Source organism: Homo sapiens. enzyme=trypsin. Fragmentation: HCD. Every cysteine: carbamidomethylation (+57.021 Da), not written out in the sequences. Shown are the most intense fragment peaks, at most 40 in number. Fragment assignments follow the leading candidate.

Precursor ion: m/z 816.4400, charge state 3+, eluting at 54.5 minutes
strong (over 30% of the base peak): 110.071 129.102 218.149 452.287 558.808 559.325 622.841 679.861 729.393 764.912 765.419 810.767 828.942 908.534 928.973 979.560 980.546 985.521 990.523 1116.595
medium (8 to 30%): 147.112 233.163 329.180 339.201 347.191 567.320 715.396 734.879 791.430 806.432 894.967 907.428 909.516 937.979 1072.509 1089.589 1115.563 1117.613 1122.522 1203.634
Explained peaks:
110.071: imm(H)
129.102: y1-H2O
147.112: y1
218.149: y2
329.180: y3-H2O
347.191: y3
558.808: b10²⁺
622.841: b11²⁺
679.861: b12²⁺
729.393: b13²⁺
734.879: y13²⁺
764.912: b14²⁺
765.419: b14²⁺ isotope
791.430: y7
810.767: prec-NH3³⁺
828.942: b15²⁺
928.973: b17-H2O²⁺
937.979: b17²⁺
979.560: b9
985.521: b18-H2O²⁺
990.523: y9
1089.589: y10
1203.634: y11
Possible sequences:
* (pyro)-QITARILEAHQNVAQMSLIEAK	very high
Formula: C106H179N31O33S; Intensity explained: 68%